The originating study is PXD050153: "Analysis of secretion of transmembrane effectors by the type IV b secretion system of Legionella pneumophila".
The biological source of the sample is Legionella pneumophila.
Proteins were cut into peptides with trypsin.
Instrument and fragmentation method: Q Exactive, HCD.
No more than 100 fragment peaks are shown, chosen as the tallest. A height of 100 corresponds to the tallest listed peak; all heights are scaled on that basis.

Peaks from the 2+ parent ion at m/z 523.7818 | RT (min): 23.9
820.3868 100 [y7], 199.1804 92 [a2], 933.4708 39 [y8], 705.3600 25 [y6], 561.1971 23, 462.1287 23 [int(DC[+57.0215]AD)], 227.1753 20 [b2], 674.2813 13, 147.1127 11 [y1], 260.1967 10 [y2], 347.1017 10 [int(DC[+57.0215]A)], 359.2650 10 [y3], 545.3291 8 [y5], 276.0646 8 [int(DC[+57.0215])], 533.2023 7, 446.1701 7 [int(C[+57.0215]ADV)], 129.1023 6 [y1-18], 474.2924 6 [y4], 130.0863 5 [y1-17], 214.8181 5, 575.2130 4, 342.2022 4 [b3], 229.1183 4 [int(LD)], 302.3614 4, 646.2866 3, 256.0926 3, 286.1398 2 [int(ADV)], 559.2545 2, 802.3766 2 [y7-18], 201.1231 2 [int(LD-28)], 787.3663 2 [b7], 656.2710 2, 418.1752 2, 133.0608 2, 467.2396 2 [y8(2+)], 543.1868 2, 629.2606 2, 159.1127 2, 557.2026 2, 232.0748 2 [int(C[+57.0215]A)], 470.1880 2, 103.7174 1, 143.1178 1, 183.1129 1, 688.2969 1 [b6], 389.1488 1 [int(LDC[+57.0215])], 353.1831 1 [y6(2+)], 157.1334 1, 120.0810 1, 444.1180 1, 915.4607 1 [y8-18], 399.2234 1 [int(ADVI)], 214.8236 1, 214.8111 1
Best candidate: ILDC[+57.0215]ADVIK (confident)
Modifications: carbamidomethylation on C4
Chemical formula: C45H79N11O15S
Precursor mass error: +1.2 ppm
Matched intensity: 82%
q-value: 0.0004
Order not fixed by the main ion series: none